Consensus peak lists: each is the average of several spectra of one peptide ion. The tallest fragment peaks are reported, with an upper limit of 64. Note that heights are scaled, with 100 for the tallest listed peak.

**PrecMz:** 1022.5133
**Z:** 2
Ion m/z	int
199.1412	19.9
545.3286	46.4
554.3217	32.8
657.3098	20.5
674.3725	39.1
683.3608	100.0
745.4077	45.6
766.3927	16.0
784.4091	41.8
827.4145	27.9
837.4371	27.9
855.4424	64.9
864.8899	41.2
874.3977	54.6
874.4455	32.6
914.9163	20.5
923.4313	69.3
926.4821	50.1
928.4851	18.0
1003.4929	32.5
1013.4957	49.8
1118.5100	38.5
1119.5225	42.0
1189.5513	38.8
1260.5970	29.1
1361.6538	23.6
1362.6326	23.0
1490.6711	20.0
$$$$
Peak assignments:
y5 545.3286
y6 674.3725
y7 745.4077
y8 874.4455
y9 1003.4929
y10 1118.5100
y11 1189.5513
y12 1260.5970
y14 1490.6711
y17++ 923.4313
b2 199.1412
b5 554.3217
b6 683.3608
b7 784.4091
b8 855.4424
b9 926.4821
y16-H2O++ 864.8899
y17-NH3++ 914.9163
b7-H2O 766.3927
b8-H2O 837.4371
p-H2O++ 1013.4957
y10 isotope 1119.5225
Call: VVVQQETAADEEAESALVR (confidence 99%)
Modifications: none
Theoretical neutral mass: 2043.0120 Da
Matched intensity: 84%
Residues the ladder does not order: V3-Q5, S15-R19

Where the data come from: Source organism: Zea mays. Precursors were fragmented using CID.